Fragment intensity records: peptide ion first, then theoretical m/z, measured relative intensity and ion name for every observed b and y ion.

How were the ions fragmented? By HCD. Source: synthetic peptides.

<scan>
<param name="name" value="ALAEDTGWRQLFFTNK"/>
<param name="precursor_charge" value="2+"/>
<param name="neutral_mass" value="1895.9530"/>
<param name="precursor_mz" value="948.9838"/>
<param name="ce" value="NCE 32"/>
<msms>
<p mz="147.113" intensity="39" ion="y1"/>
<p mz="185.128" intensity="92" ion="b2"/>
<p mz="256.166" intensity="44" ion="b3"/>
<p mz="261.156" intensity="100" ion="y2"/>
<p mz="362.203" intensity="97" ion="y3"/>
<p mz="385.208" intensity="8" ion="b4"/>
<p mz="500.235" intensity="8" ion="b5"/>
<p mz="509.272" intensity="72" ion="y4"/>
<p mz="564.775" intensity="17" ion="b10^2"/>
<p mz="601.283" intensity="6" ion="b6"/>
<p mz="621.317" intensity="17" ion="b11^2"/>
<p mz="648.846" intensity="3" ion="y10^2"/>
<p mz="656.340" intensity="36" ion="y5"/>
<p mz="658.304" intensity="6" ion="b7"/>
<p mz="694.852" intensity="6" ion="b12^2"/>
<p mz="699.370" intensity="44" ion="y11^2"/>
<p mz="756.883" intensity="14" ion="y12^2"/>
<p mz="769.424" intensity="11" ion="y6"/>
<p mz="821.405" intensity="8" ion="y13^2"/>
<p mz="844.384" intensity="3" ion="b8"/>
<p mz="856.923" intensity="28" ion="y14^2"/>
<p mz="897.483" intensity="6" ion="y7"/>
<p mz="913.465" intensity="8" ion="y15^2"/>
<p mz="1000.485" intensity="22" ion="b9"/>
<p mz="1053.584" intensity="17" ion="y8"/>
<p mz="1128.543" intensity="25" ion="b10"/>
<p mz="1239.663" intensity="8" ion="y9"/>
<p mz="1241.627" intensity="50" ion="b11"/>
<p mz="1296.685" intensity="22" ion="y10"/>
<p mz="1388.696" intensity="58" ion="b12"/>
<p mz="1397.732" intensity="19" ion="y11"/>
<p mz="1512.759" intensity="19" ion="y12"/>
<p mz="1535.764" intensity="39" ion="b13"/>
<p mz="1636.812" intensity="17" ion="b14"/>
<p mz="1641.802" intensity="11" ion="y13"/>
<p mz="1712.839" intensity="14" ion="y14"/>
<p mz="1750.855" intensity="11" ion="b15"/>
</msms>
</scan>

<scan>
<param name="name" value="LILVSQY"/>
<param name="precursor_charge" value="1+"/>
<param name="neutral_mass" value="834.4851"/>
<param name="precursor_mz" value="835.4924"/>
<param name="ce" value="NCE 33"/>
<msms>
<p mz="182.081" intensity="3" ion="y1"/>
<p mz="227.175" intensity="100" ion="b2"/>
<p mz="310.140" intensity="10" ion="y2"/>
<p mz="340.259" intensity="83" ion="b3"/>
<p mz="397.172" intensity="12" ion="y3"/>
<p mz="439.328" intensity="10" ion="b4"/>
<p mz="496.240" intensity="4" ion="y4"/>
<p mz="526.360" intensity="4" ion="b5"/>
<p mz="609.324" intensity="1" ion="y5"/>
</msms>
</scan>

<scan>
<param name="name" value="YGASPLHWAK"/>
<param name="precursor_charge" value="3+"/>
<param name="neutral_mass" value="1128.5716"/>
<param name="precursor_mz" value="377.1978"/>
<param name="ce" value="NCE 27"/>
<msms>
<p mz="147.113" intensity="18" ion="y1"/>
<p mz="218.150" intensity="11" ion="y2"/>
<p mz="221.092" intensity="18" ion="b2"/>
<p mz="271.148" intensity="7" ion="y4^2"/>
<p mz="292.129" intensity="2" ion="b3"/>
<p mz="327.690" intensity="4" ion="y5^2"/>
<p mz="376.216" intensity="100" ion="y6^2"/>
<p mz="379.161" intensity="3" ion="b4"/>
<p mz="404.229" intensity="28" ion="y3"/>
<p mz="419.732" intensity="65" ion="y7^2"/>
<p mz="455.251" intensity="5" ion="y8^2"/>
<p mz="476.214" intensity="2" ion="b5"/>
<p mz="483.761" intensity="24" ion="y9^2"/>
<p mz="541.288" intensity="44" ion="y4"/>
<p mz="654.372" intensity="20" ion="y5"/>
<p mz="751.425" intensity="51" ion="y6"/>
<p mz="838.457" intensity="16" ion="y7"/>
</msms>
</scan>

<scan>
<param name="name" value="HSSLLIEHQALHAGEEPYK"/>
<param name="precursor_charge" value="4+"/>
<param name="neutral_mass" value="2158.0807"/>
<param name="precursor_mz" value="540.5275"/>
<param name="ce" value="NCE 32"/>
<msms>
<p mz="147.113" intensity="63" ion="y1"/>
<p mz="225.098" intensity="30" ion="b2"/>
<p mz="310.176" intensity="7" ion="y2"/>
<p mz="407.229" intensity="44" ion="y3"/>
<p mz="425.214" intensity="31" ion="b4"/>
<p mz="456.246" intensity="15" ion="b12^3"/>
<p mz="459.246" intensity="11" ion="b8^2"/>
<p mz="460.562" intensity="24" ion="y12^3"/>
<p mz="465.719" intensity="24" ion="y8^2"/>
<p mz="498.932" intensity="9" ion="b14^3"/>
<p mz="523.275" intensity="41" ion="b9^2"/>
<p mz="536.271" intensity="78" ion="y4"/>
<p mz="538.298" intensity="74" ion="b5"/>
<p mz="541.271" intensity="43" ion="y14^3"/>
<p mz="541.946" intensity="26" ion="b15^3"/>
<p mz="558.793" intensity="100" ion="b10^2"/>
<p mz="578.965" intensity="26" ion="y15^3"/>
<p mz="584.960" intensity="67" ion="b16^3"/>
<p mz="615.336" intensity="48" ion="b11^2"/>
<p mz="617.311" intensity="39" ion="b17^3"/>
<p mz="621.809" intensity="15" ion="y11^2"/>
<p mz="651.382" intensity="15" ion="b6"/>
<p mz="683.865" intensity="15" ion="b12^2"/>
<p mz="690.339" intensity="65" ion="y12^2"/>
<p mz="722.336" intensity="48" ion="y6"/>
<p mz="754.860" intensity="35" ion="y13^2"/>
<p mz="780.425" intensity="17" ion="b7"/>
<p mz="793.373" intensity="65" ion="y7"/>
<p mz="811.402" intensity="26" ion="y14^2"/>
<p mz="812.416" intensity="11" ion="b15^2"/>
<p mz="867.944" intensity="13" ion="y15^2"/>
<p mz="876.937" intensity="24" ion="b16^2"/>
<p mz="1114.553" intensity="11" ion="y10"/>
</msms>
</scan>

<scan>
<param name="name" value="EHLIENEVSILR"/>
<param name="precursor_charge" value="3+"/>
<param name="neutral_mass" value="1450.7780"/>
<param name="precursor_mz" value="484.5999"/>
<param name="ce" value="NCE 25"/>
<msms>
<p mz="175.119" intensity="5" ion="y1"/>
<p mz="244.663" intensity="2" ion="y4^2"/>
<p mz="267.109" intensity="4" ion="b2"/>
<p mz="288.203" intensity="13" ion="y2"/>
<p mz="294.197" intensity="3" ion="y5^2"/>
<p mz="368.685" intensity="2" ion="b6^2"/>
<p mz="380.193" intensity="9" ion="b3"/>
<p mz="401.287" intensity="16" ion="y3"/>
<p mz="433.206" intensity="10" ion="b7^2"/>
<p mz="482.740" intensity="1" ion="b8^2"/>
<p mz="488.319" intensity="100" ion="y4"/>
<p mz="493.277" intensity="8" ion="b4"/>
<p mz="526.256" intensity="2" ion="b9^2"/>
<p mz="587.388" intensity="24" ion="y5"/>
<p mz="622.320" intensity="8" ion="b5"/>
<p mz="716.430" intensity="3" ion="y6"/>
<p mz="736.362" intensity="14" ion="b6"/>
<p mz="830.473" intensity="1" ion="y7"/>
<p mz="865.405" intensity="42" ion="b7"/>
<p mz="964.473" intensity="2" ion="b8"/>
</msms>
</scan>

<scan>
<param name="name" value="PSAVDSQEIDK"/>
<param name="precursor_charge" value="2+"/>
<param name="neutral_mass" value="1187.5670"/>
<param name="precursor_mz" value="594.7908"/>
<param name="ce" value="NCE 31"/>
<msms>
<p mz="147.113" intensity="17" ion="y1"/>
<p mz="185.092" intensity="64" ion="b2"/>
<p mz="256.129" intensity="67" ion="b3"/>
<p mz="262.140" intensity="35" ion="y2"/>
<p mz="355.198" intensity="25" ion="b4"/>
<p mz="375.224" intensity="19" ion="y3"/>
<p mz="467.230" intensity="3" ion="y8^2"/>
<p mz="470.225" intensity="23" ion="b5"/>
<p mz="504.266" intensity="14" ion="y4"/>
<p mz="546.264" intensity="1" ion="y10^2"/>
<p mz="557.257" intensity="2" ion="b6"/>
<p mz="632.325" intensity="7" ion="y5"/>
<p mz="685.315" intensity="4" ion="b7"/>
<p mz="719.357" intensity="45" ion="y6"/>
<p mz="814.358" intensity="11" ion="b8"/>
<p mz="834.384" intensity="87" ion="y7"/>
<p mz="927.442" intensity="4" ion="b9"/>
<p mz="933.452" intensity="52" ion="y8"/>
<p mz="1004.490" intensity="78" ion="y9"/>
<p mz="1042.469" intensity="6" ion="b10"/>
<p mz="1091.521" intensity="100" ion="y10"/>
</msms>
</scan>

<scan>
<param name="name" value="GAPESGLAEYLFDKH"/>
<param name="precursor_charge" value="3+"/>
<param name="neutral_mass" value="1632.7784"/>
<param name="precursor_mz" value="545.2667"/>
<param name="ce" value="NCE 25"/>
<msms>
<p mz="129.066" intensity="21" ion="b2"/>
<p mz="156.077" intensity="14" ion="y1"/>
<p mz="411.711" intensity="14" ion="y6^2"/>
<p mz="546.267" intensity="21" ion="y4"/>
<p mz="640.320" intensity="43" ion="y11^2"/>
<p mz="659.351" intensity="7" ion="y5"/>
<p mz="704.841" intensity="21" ion="y12^2"/>
<p mz="753.367" intensity="100" ion="y13^2"/>
</msms>
</scan>

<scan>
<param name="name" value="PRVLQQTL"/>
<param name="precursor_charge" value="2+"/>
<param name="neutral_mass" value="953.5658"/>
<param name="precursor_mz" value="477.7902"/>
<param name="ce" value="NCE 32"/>
<msms>
<p mz="132.102" intensity="24" ion="y1"/>
<p mz="233.150" intensity="32" ion="y2"/>
<p mz="233.660" intensity="2" ion="b4^2"/>
<p mz="254.161" intensity="17" ion="b2"/>
<p mz="297.690" intensity="31" ion="b5^2"/>
<p mz="361.208" intensity="2" ion="y3"/>
<p mz="361.719" intensity="15" ion="b6^2"/>
<p mz="412.243" intensity="7" ion="b7^2"/>
<p mz="466.314" intensity="48" ion="b4"/>
<p mz="594.372" intensity="100" ion="b5"/>
<p mz="722.431" intensity="65" ion="b6"/>
<p mz="823.478" intensity="11" ion="b7"/>
<p mz="857.520" intensity="1" ion="y7"/>
</msms>
</scan>